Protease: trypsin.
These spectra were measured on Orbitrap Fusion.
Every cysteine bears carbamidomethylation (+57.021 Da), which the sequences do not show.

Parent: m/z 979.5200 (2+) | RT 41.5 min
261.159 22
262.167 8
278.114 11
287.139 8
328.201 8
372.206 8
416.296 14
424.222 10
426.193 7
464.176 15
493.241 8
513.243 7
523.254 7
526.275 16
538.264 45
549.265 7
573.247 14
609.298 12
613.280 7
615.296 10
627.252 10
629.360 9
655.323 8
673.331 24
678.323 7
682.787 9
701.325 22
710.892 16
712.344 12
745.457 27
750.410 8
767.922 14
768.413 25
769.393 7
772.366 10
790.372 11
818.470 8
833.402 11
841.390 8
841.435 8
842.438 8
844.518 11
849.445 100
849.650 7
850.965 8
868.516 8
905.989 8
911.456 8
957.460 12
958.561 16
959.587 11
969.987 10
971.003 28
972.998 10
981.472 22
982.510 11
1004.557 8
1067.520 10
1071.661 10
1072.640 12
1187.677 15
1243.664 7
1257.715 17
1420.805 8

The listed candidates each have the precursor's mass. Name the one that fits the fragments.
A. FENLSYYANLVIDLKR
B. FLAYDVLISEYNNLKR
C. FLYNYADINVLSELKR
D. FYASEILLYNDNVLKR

C - FLYNYADINVLSELKR. Looking at matched b and y ions, we get 2 for A, 4 for B, 16 for C and 2 for D.

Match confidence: 99%
Interpreted peaks:
- 261.159: b2
- 278.114: internal-YN
- 416.296: y3
- 424.222: b3
- 464.176: internal-NYAD
- 538.264: b4
- 629.360: y11^2
- 673.331: a5
- 701.325: b5
- 710.892: y12^2
- 745.457: y6
- 767.922: y13^2
- 772.366: b6
- 844.518: y7
- 849.445: y14^2
- 905.989: y15^2
- 958.561: y8
- 971.003: precursor-NH3^2
- 1071.661: y9
- 1257.715: y11